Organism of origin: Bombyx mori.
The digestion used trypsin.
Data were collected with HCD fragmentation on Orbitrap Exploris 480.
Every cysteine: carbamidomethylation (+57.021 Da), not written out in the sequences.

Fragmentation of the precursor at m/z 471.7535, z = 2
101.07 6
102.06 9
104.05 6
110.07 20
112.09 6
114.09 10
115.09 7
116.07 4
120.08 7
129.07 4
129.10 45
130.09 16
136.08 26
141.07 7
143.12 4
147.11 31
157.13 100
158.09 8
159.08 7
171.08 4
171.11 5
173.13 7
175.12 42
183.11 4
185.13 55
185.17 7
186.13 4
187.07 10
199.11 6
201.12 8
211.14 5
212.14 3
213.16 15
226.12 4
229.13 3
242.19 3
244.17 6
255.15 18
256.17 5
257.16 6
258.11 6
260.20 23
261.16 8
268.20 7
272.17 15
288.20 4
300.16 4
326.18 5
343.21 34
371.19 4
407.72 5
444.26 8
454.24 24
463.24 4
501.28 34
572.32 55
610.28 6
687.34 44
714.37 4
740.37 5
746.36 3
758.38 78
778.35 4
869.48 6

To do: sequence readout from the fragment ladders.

The precursor, m/z 471.7535 with charge state 2+, has neutral mass 941.492 Da.

The y ions, taken from the C-terminus, build up from water plus a proton (19.018):
y1 175.12: +156.10 = R
y2 272.17: +97.05 = P
y3 343.21: +71.04 = A
y4 444.26: +101.05 = T
y5 501.28: +57.02 = G
y6 572.32: +71.04 = A
y7 687.34: +115.02 = D
y8 758.38: +71.04 = A
What remains between the final y ion and the whole peptide (MH+)? 184.12 = possibly A + L/I

b-ion series, N-terminus onward, starting at 1.007 (a proton):
b2 185.13: +184.12 = possibly A + L/I
b3 256.17: +71.04 = A
b4 371.19: +115.02 = D

Partial sequence: [gap 184.12]ADAGTAPR.

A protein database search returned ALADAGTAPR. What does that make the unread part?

- AL: calculated 184.121, observed 184.12
The peptide's calculated mass is 941.493 Da.

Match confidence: very high, 99%
Fragment matches: 175.12 y1 +R | 272.17 y2 +P | 343.21 y3 +A | 444.26 y4 +T | 501.28 y5 +G | 572.32 y6 +A | 687.34 y7 +D | 758.38 y8 +A | 185.13 b2 +AL | 256.17 b3 +A | 371.19 b4 +D | 158.09 y1-NH3 | 255.15 y2-NH3 | 326.18 y3-NH3 | 740.37 y8-H2O | 157.13 a2 | 101.07 internal-AG-CO | 129.07 internal-AG | 141.07 internal-GT-H2O | 159.08 internal-GT | 187.07 internal-AD | 258.11 internal-ADA | 300.16 internal-LAD | 112.09 imm. R-NH3